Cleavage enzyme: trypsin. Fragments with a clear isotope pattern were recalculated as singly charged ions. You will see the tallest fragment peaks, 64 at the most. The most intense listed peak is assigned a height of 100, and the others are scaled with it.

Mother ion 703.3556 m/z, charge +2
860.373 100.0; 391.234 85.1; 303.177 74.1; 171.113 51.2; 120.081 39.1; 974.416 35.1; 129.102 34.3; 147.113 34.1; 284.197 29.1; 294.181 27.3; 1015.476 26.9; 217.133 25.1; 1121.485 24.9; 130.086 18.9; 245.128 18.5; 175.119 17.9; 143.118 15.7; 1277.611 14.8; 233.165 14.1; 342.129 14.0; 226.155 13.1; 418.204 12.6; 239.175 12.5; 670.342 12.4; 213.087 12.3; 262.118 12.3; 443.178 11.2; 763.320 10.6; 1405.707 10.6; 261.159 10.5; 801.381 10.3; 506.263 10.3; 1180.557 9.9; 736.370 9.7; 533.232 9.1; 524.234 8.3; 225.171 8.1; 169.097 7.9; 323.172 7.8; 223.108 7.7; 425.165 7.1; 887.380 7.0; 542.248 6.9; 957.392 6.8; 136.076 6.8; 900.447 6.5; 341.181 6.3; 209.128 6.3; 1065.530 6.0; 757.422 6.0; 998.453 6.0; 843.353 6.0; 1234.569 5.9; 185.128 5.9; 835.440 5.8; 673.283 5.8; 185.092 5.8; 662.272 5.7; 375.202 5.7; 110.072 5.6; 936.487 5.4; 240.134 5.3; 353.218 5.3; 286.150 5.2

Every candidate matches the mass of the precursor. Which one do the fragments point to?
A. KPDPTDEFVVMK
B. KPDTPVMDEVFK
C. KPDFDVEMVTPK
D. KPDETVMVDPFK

Choose D, KPDETVMVDPFK. b and y ion matches: 6 for A, 7 for B, 6 for C and 16 for D.

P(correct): 99%
Peak assignments:
  147.113 y1
  294.181 y2
  391.234 y3
  506.263 y4
  736.370 y6
  835.440 y7
  936.487 y8
  1065.530 y9
  1180.557 y10
  1277.611 y11
  226.155 b2
  341.181 b3
  670.342 b6
  801.381 b7
  900.447 b8
  1015.476 b9
  129.102 y1-H2O
  130.086 y1-NH3
  209.128 b2-NH3
  323.172 b3-H2O
  998.453 b9-NH3
  1405.707 p
  342.129 PDE internal
  443.178 PDET internal
  542.248 PDETV internal
  673.283 PDETVM internal
  120.081 immonium F